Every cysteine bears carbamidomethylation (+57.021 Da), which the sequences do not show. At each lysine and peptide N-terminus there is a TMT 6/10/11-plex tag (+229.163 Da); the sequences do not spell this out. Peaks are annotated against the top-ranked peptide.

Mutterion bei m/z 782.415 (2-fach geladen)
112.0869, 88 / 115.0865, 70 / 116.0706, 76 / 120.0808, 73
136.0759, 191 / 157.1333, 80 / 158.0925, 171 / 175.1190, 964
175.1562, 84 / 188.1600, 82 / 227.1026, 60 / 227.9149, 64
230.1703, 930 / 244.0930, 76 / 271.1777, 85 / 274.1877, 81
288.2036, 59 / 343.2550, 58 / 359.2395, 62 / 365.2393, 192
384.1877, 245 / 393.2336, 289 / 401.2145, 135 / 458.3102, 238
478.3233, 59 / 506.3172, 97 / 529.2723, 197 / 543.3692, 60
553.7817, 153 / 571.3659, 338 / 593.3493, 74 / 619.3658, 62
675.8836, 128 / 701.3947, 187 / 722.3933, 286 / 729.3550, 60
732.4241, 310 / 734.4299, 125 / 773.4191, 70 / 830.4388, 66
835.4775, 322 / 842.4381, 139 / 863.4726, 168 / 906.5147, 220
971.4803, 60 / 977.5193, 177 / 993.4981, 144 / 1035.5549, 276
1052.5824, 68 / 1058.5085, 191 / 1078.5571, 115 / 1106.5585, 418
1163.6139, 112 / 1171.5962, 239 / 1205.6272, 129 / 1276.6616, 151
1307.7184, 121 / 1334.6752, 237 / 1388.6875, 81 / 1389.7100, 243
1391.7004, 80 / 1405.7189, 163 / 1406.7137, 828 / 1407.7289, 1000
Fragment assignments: 175.1190 -> y1, 401.2145 -> y3, 529.2723 -> y4, 729.3550 -> y6, 842.4381 -> y7, 971.4803 -> y8, 1058.5085 -> y9, 1171.5962 -> y10, 393.2336 -> b1, 506.3172 -> b2, 593.3493 -> b3, 722.3933 -> b4, 835.4775 -> b5, 906.5147 -> b6, 1035.5549 -> b7, 1163.6139 -> b8, 1389.7100 -> b10, 158.0925 -> y1-NH3, 384.1877 -> y3-NH3, 365.2393 -> a1, 478.3233 -> a2, 112.0869 -> immonium R-NH3, 136.0759 -> immonium Y, 230.1703 -> tag ion
Putative IDs:
1) YLSELAEQPER (99%)
Chemical formula: C66[13C]4H111N16[15N]O23; Monoisotopic mass: 1562.8143 Da; Backbone bonds with an ion: 9 of 10; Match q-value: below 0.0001; Protein match: Histone acetyltransferase KAT8 (KAT8, Q9H7Z6); Location: 126-136; Order not fixed by the main ion series: P9-E10

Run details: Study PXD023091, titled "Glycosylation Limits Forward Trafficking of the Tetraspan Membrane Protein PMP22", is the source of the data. The biological material was derived from Homo sapiens. Peptides were generated by digestion with trypsin. Peptide fragmentation: HCD.